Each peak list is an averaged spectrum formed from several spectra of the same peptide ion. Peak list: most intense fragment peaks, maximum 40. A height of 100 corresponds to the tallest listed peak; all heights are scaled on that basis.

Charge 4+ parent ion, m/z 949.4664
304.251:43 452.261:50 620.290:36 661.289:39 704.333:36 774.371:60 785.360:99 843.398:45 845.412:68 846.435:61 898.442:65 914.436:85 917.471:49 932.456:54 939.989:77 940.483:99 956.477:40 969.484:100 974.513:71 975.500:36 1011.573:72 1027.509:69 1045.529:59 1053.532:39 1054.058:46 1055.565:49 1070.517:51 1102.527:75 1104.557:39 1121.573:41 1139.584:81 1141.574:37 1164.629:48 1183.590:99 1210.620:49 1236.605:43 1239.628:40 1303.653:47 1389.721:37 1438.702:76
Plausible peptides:
1. AAIEEM[Oxidation]LASLPAEWC[Carbamidomethyl]N[Deamidated]IDILVNNAGLALGM[Oxidation]EPAHK	80%
2. AAIEEM[Oxidation]LASLPAEWC[Carbamidomethyl]NIDILVNN[Deamidated]AGLALGM[Oxidation]EPAHK	5%
3. none of these	15%
The doubt is over which residue is modified.
Protein match: NADP-dependent 3-hydroxy acid dehydrogenase YdfG (ydfG, P39831)
Taxon: Escherichia coli
Fragment annotation for the first candidate:
452.261,y(4)
785.360,y(7)
898.442,y(8)
969.484,y(9)
1139.584,y(11)
1210.620,y(12)
1438.702,y(14)
939.989,y(18) 2+
1054.058,y(20) 2+
917.471,y(25) 3+
661.289,b(6)
774.371,b(7)
845.412,b(8)
932.456,b(9)
1045.529,b(10)
1121.573,y(11)-H2O
914.436,b(9)-H2O
1027.509,b(10)-H2O
940.483,y(18) 2+ isotope

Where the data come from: Organism: Escherichia coli. Fragmentation mode: HCD.